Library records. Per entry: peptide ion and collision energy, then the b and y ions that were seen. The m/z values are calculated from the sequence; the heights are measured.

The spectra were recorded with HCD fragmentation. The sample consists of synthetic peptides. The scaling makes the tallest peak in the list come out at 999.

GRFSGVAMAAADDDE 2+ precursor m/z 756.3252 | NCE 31
148.060	556	y1
263.087	652	y2
378.114	179	y3
403.703	183	b8++
439.221	350	b9++
448.230	77	b4
474.740	154	b10++
493.141	168	y4
510.258	124	b11++
564.178	290	y5
604.320	346	b6
635.216	164	y6
675.357	682	b7
706.253	137	y7
806.398	999	b8
837.293	44	y8
877.435	970	b9
948.472	953	b10
1019.509	525	b11
1134.536	326	b12
1249.563	273	b13
1364.590	106	b14

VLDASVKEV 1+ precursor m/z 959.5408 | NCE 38
213.160	448	b2
328.187	999	b3
375.224	420	y3
399.224	157	b4
486.256	139	b5
842.462	66	b8

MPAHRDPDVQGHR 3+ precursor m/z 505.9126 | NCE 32
175.119	173	y1
354.666	52	b6++
369.199	130	y3
404.707	133	y7++
460.706	97	b8++
497.258	215	y4
540.271	73	y9++
596.326	135	y5
608.800	224	y10++
644.319	556	y11++
692.845	999	y12++
808.406	213	y7

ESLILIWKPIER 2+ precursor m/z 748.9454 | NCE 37
175.119	260	y1
217.082	226	b2
304.162	32	y2
330.166	557	b3
414.740	32	y6++
417.246	18	y3
443.250	266	b4
471.282	26	y7++
514.298	592	y4
527.824	42	y8++
556.334	73	b5
584.366	21	y9++
640.908	5	y10++
642.393	382	y5
669.418	6	b6
828.473	999	y6
855.497	5	b7
941.557	704	y7
1054.641	697	y8
1167.725	159	y9
1280.809	25	y10
1367.841	3	y11

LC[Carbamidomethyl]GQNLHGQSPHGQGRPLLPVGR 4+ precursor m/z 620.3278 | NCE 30
175.119	24	y1
214.634	4	y4++
274.122	173	b2
412.198	5	b7++
428.262	21	y4
429.586	23	y12+++
459.202	10	b4
461.937	36	y13+++
482.806	7	y9++
490.948	17	y14+++
546.835	12	y10++
552.641	79	y16+++
573.245	36	b5
575.346	101	y11++
598.327	272	y17+++
636.022	63	y18+++
643.876	44	y12++
646.655	9	b18+++
665.309	9	b12++
674.036	94	y19+++
686.329	14	b6
692.402	148	y13++
716.723	36	y20+++
735.730	999	y21+++
735.918	85	y14++
751.482	39	y7
789.073	548	y22+++
799.947	43	y15++
823.388	18	b7
828.458	278	y16++
896.987	144	y17++
953.530	20	y18++
1008.468	7	b9
1010.551	13	y19++

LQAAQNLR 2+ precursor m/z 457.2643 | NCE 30
175.119	81	y1
242.150	290	b2
288.203	16	y2
313.187	54	b3
400.722	24	y7++
402.246	59	y3
530.305	96	y4
601.342	205	y5
672.379	999	y6
800.437	81	y7

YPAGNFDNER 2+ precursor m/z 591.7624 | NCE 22
175.119	33	y1
261.123	133	b2
304.162	8	y2
332.160	84	b3
389.182	24	b4
397.675	7	y6++
418.204	66	y3
426.186	2	y7++
461.704	41	y8++
503.225	24	b5
510.231	999	y9++
533.231	46	y4
650.293	10	b6
680.300	55	y5
765.320	33	b7
794.343	29	y6
851.364	123	y7
922.401	202	y8
1008.406	14	b9
1019.454	34	y9

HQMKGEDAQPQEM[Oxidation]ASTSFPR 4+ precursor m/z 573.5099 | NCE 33
175.119	102	y1
266.125	229	b2
272.172	228	y2
304.164	30	y5++
356.166	117	b6++
374.838	23	b10+++
397.165	149	b3
413.679	129	b7++
417.524	25	b11+++
419.240	219	y3
449.198	165	b8++
456.716	30	y8++
460.538	155	b12+++
506.272	598	y4
513.227	995	b9++
561.753	213	b10++
607.320	799	y5
625.783	368	b11++
633.793	45	y11++
690.304	373	b12++
694.352	999	y6
711.324	79	b6
763.822	86	b13++
765.389	852	y7
799.340	34	b14++
826.351	90	b7
897.388	138	b8
912.424	177	y8
1025.447	450	b9
1041.467	109	y9

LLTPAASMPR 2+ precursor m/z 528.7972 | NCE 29
175.119	34	y1
227.175	477	b2
272.172	70	y2
328.223	172	b3
365.189	665	y7++
403.212	31	y3
415.713	324	y8++
472.255	14	y9++
490.244	117	y4
561.281	255	y5
632.318	250	y6
729.371	999	y7
785.423	35	b8
830.419	365	y8
943.503	15	y9

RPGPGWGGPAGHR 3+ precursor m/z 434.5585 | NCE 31
175.119	248	y1
254.161	218	b2
269.148	999	y5++
297.659	223	y6++
311.183	85	b3
312.178	315	y2
326.170	345	y7++
326.172	345	b6++
354.682	276	b7++
369.199	443	y3
383.193	142	b8++
440.236	553	y4
465.257	531	b5
537.289	476	y5
594.311	230	y6
651.332	659	y7
651.336	659	b6
708.358	217	b7
765.379	540	b8

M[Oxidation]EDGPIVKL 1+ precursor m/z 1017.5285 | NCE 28
260.197	182	y2
277.085	78	b2
359.265	128	y3
392.112	119	b3
449.134	178	b4
546.186	71	b5
569.402	213	y5
626.424	999	y6
659.271	537	b6
741.451	315	y7
758.339	582	b7
870.493	67	y8
886.434	92	b8

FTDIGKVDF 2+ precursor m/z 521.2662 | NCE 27
166.086	172	y1
249.123	523	b2
281.113	111	y2
339.695	7	y6++
364.150	320	b3
380.182	24	y3
397.208	6	y7++
438.727	55	b8++
447.732	40	y8++
477.234	37	b4
508.277	67	y4
534.256	14	b5
565.298	623	y5
662.351	22	b6
678.382	317	y6
761.419	79	b7
793.409	999	y7
876.446	167	b8
894.457	355	y8

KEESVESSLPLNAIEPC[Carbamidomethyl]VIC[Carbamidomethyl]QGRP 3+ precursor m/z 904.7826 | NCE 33
116.071	53	y1
329.193	55	y3
457.252	46	y4
495.236	45	y8++
495.243	45	b9++
543.763	215	y9++
543.769	215	b10++
617.282	173	y5
692.851	237	b13++
730.366	197	y6
829.435	166	y7
876.395	79	b8
989.466	455	y8
989.479	455	b9
1086.518	999	y9
1086.531	999	b10
1199.615	79	b11
1215.561	252	y10
1328.645	68	y11

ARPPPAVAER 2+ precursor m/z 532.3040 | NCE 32
175.119	153	y1
228.146	445	b2
304.162	4	y2
321.682	18	y6++
325.198	5	b3
345.208	14	b7++
370.208	63	y7++
375.199	6	y3
380.727	15	b8++
418.735	259	y8++
445.248	6	b9++
474.267	5	y4
496.785	15	y9++
545.304	4	y5
590.341	32	b6
642.357	41	y6
689.409	48	b7
739.410	46	y7
760.446	42	b8
836.462	999	y8
889.489	116	b9